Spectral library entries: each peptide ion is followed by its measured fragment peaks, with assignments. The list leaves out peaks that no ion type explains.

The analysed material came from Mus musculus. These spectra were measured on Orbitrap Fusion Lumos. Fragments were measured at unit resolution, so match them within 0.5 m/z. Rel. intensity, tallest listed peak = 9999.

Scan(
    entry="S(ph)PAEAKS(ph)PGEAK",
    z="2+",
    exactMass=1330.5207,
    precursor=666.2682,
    m_z=[129.13, 147.12, 167.06, 200.16, 218.23, 238.12, 329.18, 347.21, 367.18, 438.20, 483.26, 501.31, 502.30, 533.94, 566.33, 570.26, 898.43],
    ab=[6746, 4410, 2828, 2052, 8885, 9999, 2117, 1887, 1936, 1608, 1836, 6749, 1426, 6888, 1804, 2897, 2335],
    ion=["y1-H2O", "y1", "b2-H3PO4", "y2-H2O", "y2", "b3-H3PO4", "y3-H2O", "y3", "b4-H3PO4", "b5-H3PO4", "y5-H2O", "y5", "y5 13C", "y11-H3PO4²⁺", "b6-H3PO4", "y6-H3PO4", "y9-H3PO4"]
)
Reliability: 99%